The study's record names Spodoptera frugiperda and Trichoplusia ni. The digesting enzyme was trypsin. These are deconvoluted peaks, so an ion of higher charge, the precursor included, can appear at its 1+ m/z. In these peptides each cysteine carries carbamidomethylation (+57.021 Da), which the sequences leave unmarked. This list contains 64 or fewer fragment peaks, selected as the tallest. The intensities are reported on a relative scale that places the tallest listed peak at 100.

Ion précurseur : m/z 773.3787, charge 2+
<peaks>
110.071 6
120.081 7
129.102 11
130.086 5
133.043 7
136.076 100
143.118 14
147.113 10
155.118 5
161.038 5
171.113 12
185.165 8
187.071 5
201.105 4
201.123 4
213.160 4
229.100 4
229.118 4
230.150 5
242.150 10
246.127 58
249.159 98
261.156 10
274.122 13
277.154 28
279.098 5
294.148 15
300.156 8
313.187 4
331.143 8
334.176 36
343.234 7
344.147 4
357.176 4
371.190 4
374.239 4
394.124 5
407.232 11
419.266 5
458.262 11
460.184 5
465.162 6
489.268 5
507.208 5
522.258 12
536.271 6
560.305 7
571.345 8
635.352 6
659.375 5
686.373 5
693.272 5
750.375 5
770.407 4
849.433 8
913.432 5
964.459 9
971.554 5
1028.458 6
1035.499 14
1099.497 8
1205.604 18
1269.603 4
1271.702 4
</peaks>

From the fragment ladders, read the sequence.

The precursor's neutral mass is 1544.743 Da, given m/z 773.3787 and charge 2+.

y ions read from the C-terminal end; the starting point is water plus a proton (19.018):
y1 147.113: +128.095 = K
y2 294.148: +147.035 = M(+15.99)
y3 407.232: +113.084 = L/I
y4 522.258: +115.026 = D
y6 750.375: +228.117 = possibly D + L/I, or E + V (order not shown)
y7 913.432: +163.057 = Y
y8 1028.458: +115.026 = D
y9 1099.497: +71.039 = A
y11 1269.603: +170.106 = possibly A + V, or G + L/I (order not shown)
Delta mass, final y ion to intact peptide (MH+): 276.15 = possibly L/I + Y (order not shown)

The b series goes from the N-terminus, and its starting value is a proton (1.007):
b2 277.154: +276.147 = possibly L/I + Y (order not shown)
b3 334.176: +57.022 = G

Joining the ladders at b 334.176 and y 1099.497: 113.08 = L/I

From these steps alone: (276.147 Da)GLADY(228.117 Da)DLM(ox)K. Leu and Ile weigh the same, so both are written L.

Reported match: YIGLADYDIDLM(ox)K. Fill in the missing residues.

Gap 276.147 -> YI (276.147)
Gap 228.117 -> DI (228.111)
Total: 1544.743 Da calculated, 1544.743 Da from the precursor.

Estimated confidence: confident
Fragment assignments: y1-H2O (129.102), y1-NH3 (130.086), imm(Y) (136.076), internal IG-CO (143.118), y1 (147.113), internal IG (171.113), internal AD (187.071), internal DI-CO (201.123), internal DI (229.118), y2-CH4SO (230.150), internal GLA (242.150), a2 (249.159), b2 (277.154), internal DY (279.098), y2 (294.148), internal LAD (300.156), b3 (334.176), y3-CH4SO (343.234), internal DID (344.147), internal GLAD (357.176), internal DYD (394.124), y3 (407.232), y4-CH4SO (458.262), internal ADYD (465.162), internal DYDI (507.208), y4 (522.258), y5-CH4SO (571.345), y6-CH4SO (686.373), y6 (750.375), y7-CH4SO (849.433), y7 (913.432), y8-CH4SO (964.459), y8 (1028.458), y9-CH4SO (1035.499), y9 (1099.497), y11-CH4SO (1205.604), y11 (1269.603)